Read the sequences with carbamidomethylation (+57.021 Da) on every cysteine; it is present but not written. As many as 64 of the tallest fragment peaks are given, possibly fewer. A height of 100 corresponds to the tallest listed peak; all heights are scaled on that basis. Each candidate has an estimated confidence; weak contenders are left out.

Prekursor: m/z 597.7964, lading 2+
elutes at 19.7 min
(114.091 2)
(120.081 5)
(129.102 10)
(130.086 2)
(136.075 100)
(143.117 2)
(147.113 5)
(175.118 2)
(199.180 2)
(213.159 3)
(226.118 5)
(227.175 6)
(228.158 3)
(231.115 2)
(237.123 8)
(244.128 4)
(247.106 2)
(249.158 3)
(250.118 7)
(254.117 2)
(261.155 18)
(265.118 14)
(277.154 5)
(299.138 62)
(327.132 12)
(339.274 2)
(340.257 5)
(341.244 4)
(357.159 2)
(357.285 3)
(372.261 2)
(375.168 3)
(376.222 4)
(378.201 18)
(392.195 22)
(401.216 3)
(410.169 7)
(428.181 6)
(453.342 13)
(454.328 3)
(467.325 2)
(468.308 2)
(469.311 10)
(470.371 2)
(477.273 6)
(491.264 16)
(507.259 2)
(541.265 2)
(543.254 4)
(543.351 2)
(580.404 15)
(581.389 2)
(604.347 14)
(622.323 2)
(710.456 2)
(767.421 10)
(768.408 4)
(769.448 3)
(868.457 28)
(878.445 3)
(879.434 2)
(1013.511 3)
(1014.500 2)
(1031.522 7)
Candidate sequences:
1. YYTYLVMNK (99%)
PTMs: none
Precursor error: -0.7 ppm
Explained intensity: 74%
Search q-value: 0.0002
Assigned peaks: 147.113: y1; 261.155: y2; 392.195: y3; 491.264: y4; 604.347: y5; 868.457: y7; 1031.522: y8; 327.132: b2; 428.181: b3; 129.102: y1-H2O; 130.086: y1-NH3; 244.128: y2-NH3; 375.168: y3-NH3; 1013.511: y8-H2O; 1014.500: y8-NH3; 507.259: y8-H2O++; 410.169: b3-H2O; 299.138: a2; 213.159: int LV; 231.115: int VM; 237.123: int YT-CO; 247.106: int YT-H2O; 249.158: int YL-CO; 265.118: int YT; 277.154: int YL; 376.222: int YLV; 378.201: int TYL; 477.273: int TYLV; 541.265: int YTYL; 136.075: imm. Y

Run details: The enzyme used for digestion was trypsin. MS2 spectra: HCD, acquired on Orbitrap Fusion Lumos.